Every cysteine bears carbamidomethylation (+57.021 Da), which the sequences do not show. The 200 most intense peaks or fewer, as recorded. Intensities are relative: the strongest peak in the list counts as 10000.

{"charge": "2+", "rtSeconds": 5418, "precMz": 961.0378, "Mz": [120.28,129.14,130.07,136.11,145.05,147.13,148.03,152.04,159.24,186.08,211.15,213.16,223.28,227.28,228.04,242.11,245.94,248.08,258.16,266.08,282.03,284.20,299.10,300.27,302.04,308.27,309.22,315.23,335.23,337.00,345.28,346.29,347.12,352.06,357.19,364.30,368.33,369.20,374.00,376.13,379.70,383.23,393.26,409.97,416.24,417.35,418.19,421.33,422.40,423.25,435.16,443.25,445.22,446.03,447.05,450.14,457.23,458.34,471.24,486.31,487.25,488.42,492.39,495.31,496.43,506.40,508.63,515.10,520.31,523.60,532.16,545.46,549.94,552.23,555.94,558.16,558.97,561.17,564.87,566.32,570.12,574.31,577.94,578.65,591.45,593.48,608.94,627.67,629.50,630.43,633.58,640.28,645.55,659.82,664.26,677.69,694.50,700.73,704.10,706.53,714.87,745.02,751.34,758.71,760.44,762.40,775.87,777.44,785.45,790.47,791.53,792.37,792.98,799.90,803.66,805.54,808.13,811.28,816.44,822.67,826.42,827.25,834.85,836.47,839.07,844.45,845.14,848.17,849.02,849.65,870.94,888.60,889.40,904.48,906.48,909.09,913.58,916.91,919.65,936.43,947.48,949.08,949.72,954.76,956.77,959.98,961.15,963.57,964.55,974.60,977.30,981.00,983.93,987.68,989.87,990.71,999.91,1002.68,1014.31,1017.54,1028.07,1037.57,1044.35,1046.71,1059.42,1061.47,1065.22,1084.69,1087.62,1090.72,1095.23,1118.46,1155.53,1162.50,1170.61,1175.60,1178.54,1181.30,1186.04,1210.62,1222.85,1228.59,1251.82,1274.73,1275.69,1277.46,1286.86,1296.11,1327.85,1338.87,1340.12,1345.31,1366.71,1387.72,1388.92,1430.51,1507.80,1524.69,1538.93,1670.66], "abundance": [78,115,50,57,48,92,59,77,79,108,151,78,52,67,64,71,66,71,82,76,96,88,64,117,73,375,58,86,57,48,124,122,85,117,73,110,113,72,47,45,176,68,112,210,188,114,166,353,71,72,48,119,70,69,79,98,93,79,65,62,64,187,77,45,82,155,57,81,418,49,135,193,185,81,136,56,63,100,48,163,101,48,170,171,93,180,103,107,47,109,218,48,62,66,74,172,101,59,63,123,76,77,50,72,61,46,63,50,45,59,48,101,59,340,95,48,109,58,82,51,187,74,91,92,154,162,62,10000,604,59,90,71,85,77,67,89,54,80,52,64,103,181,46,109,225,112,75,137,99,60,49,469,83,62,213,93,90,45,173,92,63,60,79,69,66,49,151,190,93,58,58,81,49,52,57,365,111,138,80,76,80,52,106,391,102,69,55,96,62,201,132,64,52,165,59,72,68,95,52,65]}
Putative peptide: LLPPLIVGETEVDEAVAR - 0.99
Modified residues: none; Chemical formula: C86H145N21O28; Mass error: +2.2 ppm; Backbone bonds with an ion: 5 of 17; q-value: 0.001; From protein: Acetylornithine aminotransferase (argD, B7KNA1); Protein positions: 363-380; Observed mass: 1920.061 Da; Residues whose order the peaks leave open: G8-R18
Assigned peaks: 1175.60 (y11) | 1274.73 (y12) | 799.90 (y15²⁺) | 848.17 (y16²⁺) | 421.33 (b4) | 422.40 (b4 iso1) | 1275.69 (y12 iso1)

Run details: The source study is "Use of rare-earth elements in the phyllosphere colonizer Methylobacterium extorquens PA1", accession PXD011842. Sample origin: Methylorubrum extorquens PA1. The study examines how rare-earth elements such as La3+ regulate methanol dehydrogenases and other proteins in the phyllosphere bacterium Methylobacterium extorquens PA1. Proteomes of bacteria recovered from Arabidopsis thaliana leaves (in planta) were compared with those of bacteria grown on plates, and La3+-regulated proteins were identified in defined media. Sample conditions: strain: PA1; material: bacterial cells. The protease used was trypsin. The instrument was Orbitrap Fusion, and the fragmentation method was HCD. Low-resolution MS/MS; allow 0.5 m/z on fragment masses.